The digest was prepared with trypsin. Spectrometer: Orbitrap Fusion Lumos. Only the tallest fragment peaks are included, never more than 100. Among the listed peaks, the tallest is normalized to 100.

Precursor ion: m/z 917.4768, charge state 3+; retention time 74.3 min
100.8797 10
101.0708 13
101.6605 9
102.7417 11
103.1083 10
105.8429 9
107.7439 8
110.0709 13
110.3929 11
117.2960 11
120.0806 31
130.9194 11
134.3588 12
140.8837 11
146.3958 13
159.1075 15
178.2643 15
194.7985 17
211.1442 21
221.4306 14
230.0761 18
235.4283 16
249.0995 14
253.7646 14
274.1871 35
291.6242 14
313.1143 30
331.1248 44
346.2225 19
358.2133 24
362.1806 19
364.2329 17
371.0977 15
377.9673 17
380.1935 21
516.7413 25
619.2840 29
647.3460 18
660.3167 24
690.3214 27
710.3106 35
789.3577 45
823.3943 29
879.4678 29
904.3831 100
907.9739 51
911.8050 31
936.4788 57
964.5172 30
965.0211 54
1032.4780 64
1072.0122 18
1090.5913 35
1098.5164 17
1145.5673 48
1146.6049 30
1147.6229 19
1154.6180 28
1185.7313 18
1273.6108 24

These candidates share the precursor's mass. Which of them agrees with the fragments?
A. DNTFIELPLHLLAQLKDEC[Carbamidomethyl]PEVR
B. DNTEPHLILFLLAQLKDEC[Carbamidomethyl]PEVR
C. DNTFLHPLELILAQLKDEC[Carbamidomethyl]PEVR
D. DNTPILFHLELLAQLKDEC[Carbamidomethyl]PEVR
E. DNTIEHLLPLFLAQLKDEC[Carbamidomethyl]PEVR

Option E, DNTIEHLLPLFLAQLKDEC[Carbamidomethyl]PEVR. Matched b and y ions by option: 11 for A, 11 for B, 11 for C, 11 for D and 17 for E.

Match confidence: very strong, 99%
Ion assignments:
  904.3831 y7
  1032.4780 y8
  936.4788 b8
  965.0211 y16++ isotope
  907.9739 y15++
  1145.5673 y9
  789.3577 y6
  331.1248 b3
  274.1871 y2
  710.3106 b6
  911.8050 p-NH3+++
  120.0806 imm(F)
  1146.6049 b10
  313.1143 b3-H2O
  964.5172 y16++
  823.3943 b7
  516.7413 y8++
  660.3167 y5
  1273.6108 y10
  358.2133 int. PLF
  380.1935 int. IEH
  211.1442 int. LP
  362.1806 int. IEH-H2O
  647.3460 b11++
  230.0761 b2
  364.2329 int. HLL
  110.0709 imm(H)
  101.0708 imm(Q)